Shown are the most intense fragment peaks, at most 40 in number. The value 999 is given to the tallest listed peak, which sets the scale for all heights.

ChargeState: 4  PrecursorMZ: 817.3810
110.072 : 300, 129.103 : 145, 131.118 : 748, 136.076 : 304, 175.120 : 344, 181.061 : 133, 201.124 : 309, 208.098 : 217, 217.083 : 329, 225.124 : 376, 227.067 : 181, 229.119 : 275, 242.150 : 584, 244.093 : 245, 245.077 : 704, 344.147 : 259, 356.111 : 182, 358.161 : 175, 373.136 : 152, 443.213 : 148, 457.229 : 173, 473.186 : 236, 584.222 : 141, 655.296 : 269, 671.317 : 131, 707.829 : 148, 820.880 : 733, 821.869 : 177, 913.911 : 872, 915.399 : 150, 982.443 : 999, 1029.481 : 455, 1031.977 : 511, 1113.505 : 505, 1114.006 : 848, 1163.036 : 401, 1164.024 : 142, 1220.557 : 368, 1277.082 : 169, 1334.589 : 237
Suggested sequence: IQDELDLDVYVHGEPERNDMVQYFGER
ID confidence: 0.99
Mods: none; Theoretical neutral mass: 3265.4986 Da; Mass error: -1.1 ppm; Explained intensity: 84%; Protein match: 5-methyltetrahydropteroyltriglutamate--homocysteine S-methyltransferase (met-8, Q1K5P6); Observed mass: 3265.495 Da; Residues whose order the peaks leave open: I1-Q2, D3-D6, G13-E14, P15-E16, R17-D19, M20-Q22, Y23-E26
Peak identities:
110.072 : 300 "H immonium", 129.103 : 145 "unknown", 131.118 : 748 "unknown", 136.076 : 304 "Y immonium", 175.120 : 344 "y1", 181.061 : 133 "unknown", 201.124 : 309 "int LD-CO", 208.098 : 217 "unknown", 217.083 : 329 "int DE-CO", 225.124 : 376 "b2-NH3", 227.067 : 181 "int DE-H2O", 229.119 : 275 "int LD", 242.150 : 584 "b2", 244.093 : 245 "int QD", 245.077 : 704 "int DE", 344.147 : 259 "int DLD", 356.111 : 182 "unknown", 358.161 : 175 "int DEL", 373.136 : 152 "int QDE", 443.213 : 148 "int DLDV", 457.229 : 173 "int LDLD", 473.186 : 236 "int DELD", 584.222 : 141 "unknown", 655.296 : 269 "y16+++", 671.317 : 131 "y5", 707.829 : 148 "y11++", 820.880 : 733 "y13++", 821.869 : 177 "unknown", 913.911 : 872 "y15++", 915.399 : 150 "unknown", 982.443 : 999 "y16++", 1029.481 : 455 "y8", 1031.977 : 511 "y17++", 1113.505 : 505 "y18++", 1114.006 : 848 "y18++ iso1", 1163.036 : 401 "y19++", 1164.024 : 142 "unknown", 1220.557 : 368 "y20++", 1277.082 : 169 "y21++", 1334.589 : 237 "unknown"

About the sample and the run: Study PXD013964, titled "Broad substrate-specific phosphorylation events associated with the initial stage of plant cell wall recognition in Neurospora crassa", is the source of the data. In terms of species, the sample is from Neurospora crassa. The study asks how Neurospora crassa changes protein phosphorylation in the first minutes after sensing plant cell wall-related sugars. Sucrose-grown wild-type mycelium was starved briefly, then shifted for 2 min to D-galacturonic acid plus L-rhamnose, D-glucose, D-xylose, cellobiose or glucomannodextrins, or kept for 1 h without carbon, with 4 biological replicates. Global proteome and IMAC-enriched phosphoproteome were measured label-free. Recorded for this sample: strain: FGSC 2489; genotype: wild type; medium: Vogel's salts, pre-grown on 2% sucrose; treatment: cellobiose; dose: 0.5%; time: 2 minute. The protease here was trypsin. Run on Q Exactive.